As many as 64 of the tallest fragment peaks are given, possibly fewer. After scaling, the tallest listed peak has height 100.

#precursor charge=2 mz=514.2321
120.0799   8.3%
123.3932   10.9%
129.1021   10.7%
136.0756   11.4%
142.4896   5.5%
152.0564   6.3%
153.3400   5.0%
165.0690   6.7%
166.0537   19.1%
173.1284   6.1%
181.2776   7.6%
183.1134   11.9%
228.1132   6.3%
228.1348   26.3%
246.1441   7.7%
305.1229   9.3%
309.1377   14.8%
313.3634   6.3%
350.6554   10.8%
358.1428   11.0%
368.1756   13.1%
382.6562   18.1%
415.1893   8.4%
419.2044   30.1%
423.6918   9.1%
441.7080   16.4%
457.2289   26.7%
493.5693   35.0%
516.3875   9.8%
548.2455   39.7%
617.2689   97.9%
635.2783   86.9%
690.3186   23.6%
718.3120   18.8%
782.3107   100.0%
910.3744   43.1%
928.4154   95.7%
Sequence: RFDESM(+15.99)QV
Posterior probability: 99%
Molecular formula: C42H66N12O16S
Theoretical neutral mass: 1026.4440 Da
Precursor error: +5.4 ppm
Matched intensity: 56%
Bond coverage: 5 of 7
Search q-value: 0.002
Protein: Vam6/Vps39-like protein (VPS39, Q96JC1)
Organism: Homo sapiens
Measured neutral mass: 1026.450 Da
Peak identities:
immonium F	120.08
y2-H2O	228.13
y2	246.14
b5-H2O++	309.14
b6-H2O++	382.66
b3	419.20
b4	548.25
b5-H2O	617.27
b5	635.28
b6-CH4SO	718.31
b6	782.31
b7	910.37

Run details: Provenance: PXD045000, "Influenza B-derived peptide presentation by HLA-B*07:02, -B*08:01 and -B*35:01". The sample originates from Homo sapiens. Sample details: strain: C1R.B*35:01; material: B-lymphoblastoid cells; genotype: transfected with HLA-B*35:01; treatment: uninfected; extract: HLA class I peptides immunopurified with W6/32 antibody; fraction: pool 4. Was there a digestion step? No, the peptides were measured without protease treatment. Instrument: Q Exactive.